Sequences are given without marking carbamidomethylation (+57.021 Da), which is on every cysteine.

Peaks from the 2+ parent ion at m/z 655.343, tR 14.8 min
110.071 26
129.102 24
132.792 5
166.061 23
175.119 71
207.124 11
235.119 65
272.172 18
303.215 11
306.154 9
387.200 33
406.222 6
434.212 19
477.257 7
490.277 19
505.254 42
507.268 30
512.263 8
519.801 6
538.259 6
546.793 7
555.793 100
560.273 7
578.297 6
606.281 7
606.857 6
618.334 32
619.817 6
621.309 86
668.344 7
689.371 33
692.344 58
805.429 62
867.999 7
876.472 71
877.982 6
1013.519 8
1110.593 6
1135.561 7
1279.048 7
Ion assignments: [(110.071, "Imm-H"), (175.119, "y1"), (207.124, "internal-PH-CO"), (235.119, "internal-PH"), (306.154, "internal-APH"), (387.200, "y3"), (406.222, "a5"), (434.212, "b5"), (477.257, "a6"), (490.277, "internal-PHALA"), (505.254, "b6"), (507.268, "y9²⁺"), (546.793, "y10-H2O²⁺"), (555.793, "y10²⁺"), (618.334, "b7"), (619.817, "y12²⁺"), (621.309, "y5"), (689.371, "b8"), (692.344, "y6"), (805.429, "y7"), (876.472, "y8"), (1013.519, "y9"), (1110.593, "y10"), (1135.561, "b12")]
Plausible peptides:
* AGAPHALAPHPDR (confidence 99%)
Modified residues: none
Chemical formula: C57H88N20O16
Cleavages seen: 9 of 12

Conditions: Species sampled: Homo sapiens. Sample details: method: label-free. Proteins were cut into peptides with trypsin. Spectra were acquired by HCD fragmentation.